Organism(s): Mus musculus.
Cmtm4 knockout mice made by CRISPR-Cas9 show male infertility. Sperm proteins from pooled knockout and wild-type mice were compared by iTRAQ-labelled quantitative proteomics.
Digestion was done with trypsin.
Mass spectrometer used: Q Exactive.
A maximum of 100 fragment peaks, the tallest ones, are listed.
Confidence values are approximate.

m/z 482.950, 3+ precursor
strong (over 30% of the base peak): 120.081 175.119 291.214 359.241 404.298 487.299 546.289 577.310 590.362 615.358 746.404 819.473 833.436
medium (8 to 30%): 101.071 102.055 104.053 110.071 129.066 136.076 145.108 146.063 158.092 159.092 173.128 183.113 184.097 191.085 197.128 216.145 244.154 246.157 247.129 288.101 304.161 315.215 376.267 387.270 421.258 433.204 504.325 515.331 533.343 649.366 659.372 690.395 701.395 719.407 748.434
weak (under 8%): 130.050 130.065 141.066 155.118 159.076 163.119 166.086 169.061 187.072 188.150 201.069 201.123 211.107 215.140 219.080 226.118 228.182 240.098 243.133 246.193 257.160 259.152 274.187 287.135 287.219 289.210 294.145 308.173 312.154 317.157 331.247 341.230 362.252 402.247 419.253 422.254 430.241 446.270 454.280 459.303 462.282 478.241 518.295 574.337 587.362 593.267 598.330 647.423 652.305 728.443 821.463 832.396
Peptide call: (+144.10)-TIQQLEGEIK(+144.10), probability 99%
Calculated monoisotopic mass: 1445.8333 Da
Share of listed intensity explained: 37%
Bond coverage: 9 of 9
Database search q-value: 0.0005
Protein match: Dynein, axonemal, heavy chain 10 (Dnah10, D3YYQ8)
Protein's organism: Mus musculus
Neutral mass: 1445.828 Da
Residues the ladder does not order: none
Matched peaks: 101.071 [imm. Q]; 102.055 [imm. E]; 145.108 [whole tag]; 246.157 [b1]; 274.187 [y1-NH3]; 291.214 [y1]; 331.247 [a2]; 341.230 [b2-H2O]; 359.241 [b2]; 387.270 [y2-NH3]; 404.298 [y2]; 459.303 [a3]; 487.299 [b3]; 515.331 [y3-H2O]; 533.343 [y3]; 587.362 [a4]; 590.362 [y4]; 598.330 [b4-NH3]; 615.358 [b4]; 701.395 [y5-H2O]; 719.407 [y5]; 728.443 [b5]